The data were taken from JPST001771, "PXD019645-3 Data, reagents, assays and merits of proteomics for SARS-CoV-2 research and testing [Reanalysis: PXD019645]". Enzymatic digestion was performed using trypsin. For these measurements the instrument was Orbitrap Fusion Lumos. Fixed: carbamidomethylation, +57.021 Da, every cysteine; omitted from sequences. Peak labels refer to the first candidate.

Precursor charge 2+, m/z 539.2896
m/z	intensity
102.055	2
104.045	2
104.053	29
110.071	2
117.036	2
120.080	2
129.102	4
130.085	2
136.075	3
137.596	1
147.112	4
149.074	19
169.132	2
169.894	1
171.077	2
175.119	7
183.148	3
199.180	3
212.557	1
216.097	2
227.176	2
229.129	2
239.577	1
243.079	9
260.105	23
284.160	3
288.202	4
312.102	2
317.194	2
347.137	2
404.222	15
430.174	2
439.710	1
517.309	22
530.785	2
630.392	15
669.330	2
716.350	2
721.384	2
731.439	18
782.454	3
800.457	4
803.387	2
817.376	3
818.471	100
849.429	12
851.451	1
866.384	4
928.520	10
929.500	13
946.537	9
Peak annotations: 104.053 -> imm M, 175.119 -> y1, 199.180 -> LI-CO internal, 216.097 -> QS internal, 227.176 -> LI internal, 229.129 -> y2-NH3, 243.079 -> b2-NH3, 260.105 -> b2, 317.194 -> y3, 347.137 -> b3, 404.222 -> y4, 430.174 -> b4-H2O, 517.309 -> y5, 630.392 -> y6, 731.439 -> y7, 800.457 -> y8-H2O, 818.471 -> y8, 928.520 -> y9-H2O, 929.500 -> y9-NH3, 946.537 -> y9
Best match: MQSTLISAAR
Assignment confidence: 0.99
Elemental formula: C44H80N14O15S
Monoisotopic mass: 1076.5648 Da
Mass error: -0.2 ppm
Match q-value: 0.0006
Precursor neutral mass: 1076.565 Da
Residues the ladder does not order: none